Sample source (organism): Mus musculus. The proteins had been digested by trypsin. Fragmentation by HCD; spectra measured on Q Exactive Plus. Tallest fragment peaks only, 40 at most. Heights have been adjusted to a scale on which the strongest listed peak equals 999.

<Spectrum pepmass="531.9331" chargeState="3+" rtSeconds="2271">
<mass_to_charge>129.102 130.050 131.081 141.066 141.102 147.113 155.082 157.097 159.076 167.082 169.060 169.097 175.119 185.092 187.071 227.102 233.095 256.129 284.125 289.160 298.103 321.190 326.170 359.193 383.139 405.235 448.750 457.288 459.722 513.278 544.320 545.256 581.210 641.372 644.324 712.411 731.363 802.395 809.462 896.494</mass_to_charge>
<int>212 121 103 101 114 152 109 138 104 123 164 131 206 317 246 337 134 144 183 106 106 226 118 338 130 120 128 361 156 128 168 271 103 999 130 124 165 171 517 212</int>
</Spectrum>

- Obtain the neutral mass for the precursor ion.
  Taking the proton mass 1.00728 off the m/z and then multiplying by 3 gives 1592.777 Da.

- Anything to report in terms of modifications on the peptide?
  Modifications to report: none.

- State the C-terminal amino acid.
  Lysine, i.e. K.

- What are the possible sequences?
  EGEGPEVSPAPSPGRK (99%)

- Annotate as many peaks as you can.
  129.102: y1-H2O
141.102: int PA-CO
147.113: y1
155.082: int GP
157.097: int SP-CO
159.076: a2
167.082: int SP-H2O
169.060: b2-H2O
169.097: int PA
185.092: int SP
187.071: b2
227.102: int PE
256.129: int SPA
284.125: int EGP
298.103: b3-H2O
321.190: y6(2+)
326.170: int PEV
405.235: y8(2+)
448.750: y9(2+)
457.288: y4
544.320: y5
641.372: y6
712.411: y7
809.462: y8
896.494: y9

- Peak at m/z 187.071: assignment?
  m/z: 187.071 | Ion: b2 | Description: the first 2 residues (EG), charge 1+